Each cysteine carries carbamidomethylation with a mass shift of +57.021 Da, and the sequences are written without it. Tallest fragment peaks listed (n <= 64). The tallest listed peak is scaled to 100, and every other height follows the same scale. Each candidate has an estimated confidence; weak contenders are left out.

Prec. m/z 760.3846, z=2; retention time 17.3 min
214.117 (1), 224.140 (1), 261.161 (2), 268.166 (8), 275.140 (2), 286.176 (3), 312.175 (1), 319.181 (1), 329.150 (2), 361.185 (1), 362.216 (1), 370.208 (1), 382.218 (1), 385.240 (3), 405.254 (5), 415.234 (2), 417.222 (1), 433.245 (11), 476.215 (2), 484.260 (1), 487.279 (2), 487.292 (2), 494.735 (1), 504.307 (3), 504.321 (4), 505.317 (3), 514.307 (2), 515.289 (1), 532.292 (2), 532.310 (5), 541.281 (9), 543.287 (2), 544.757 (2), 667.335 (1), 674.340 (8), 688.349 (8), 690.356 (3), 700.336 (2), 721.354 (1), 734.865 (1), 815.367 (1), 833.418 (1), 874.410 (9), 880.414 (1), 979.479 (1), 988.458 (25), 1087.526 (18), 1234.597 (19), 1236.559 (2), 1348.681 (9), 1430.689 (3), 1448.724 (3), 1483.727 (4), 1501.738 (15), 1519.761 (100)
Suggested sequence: ATLFVNDAFGTAHR
Conf.: very strong
Lower-ranked matches: n/a
Mods: none | Formula: C68H102N20O20 | Error: -2.2 ppm | Share of listed intensity explained: 74% | Backbone bonds with an ion: 10 of 13 | Source protein: Phosphoglycerate kinase (pgk, B2UKW8) | Taxon: Akkermansia muciniphila | Termini: one end was not made by the enzyme | Residues whose order the peaks leave open: D7-A8, T11-A12, H13-R14
Fragment matches: y2 (312.175), y4 (484.260), y5 (541.281), y6 (688.349), y8 (874.410), y9 (988.458), y9++ (494.735), y10 (1087.526), y11 (1234.597), y12++ (674.340), y13 (1448.724), b3 (286.176), b4 (433.245), b5 (532.310), b9 (979.479), b3-H2O (268.166), b4-H2O (415.234), b5-H2O (514.307), precursor (1519.761), int(VN) (214.117), int(FVN) (361.185), int(FVND) (476.215)

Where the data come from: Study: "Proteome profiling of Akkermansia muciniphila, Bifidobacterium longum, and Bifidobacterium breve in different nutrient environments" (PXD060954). Sample source (organism): Akkermansia muciniphila ATCC BAA-835. Sample conditions: strain: ATCC BAA-835; treatment: monoculture; medium: BHI base medium; material: cell pellet; time: 24 h. Protein cleavage by trypsin. Instrument | timsTOF Pro.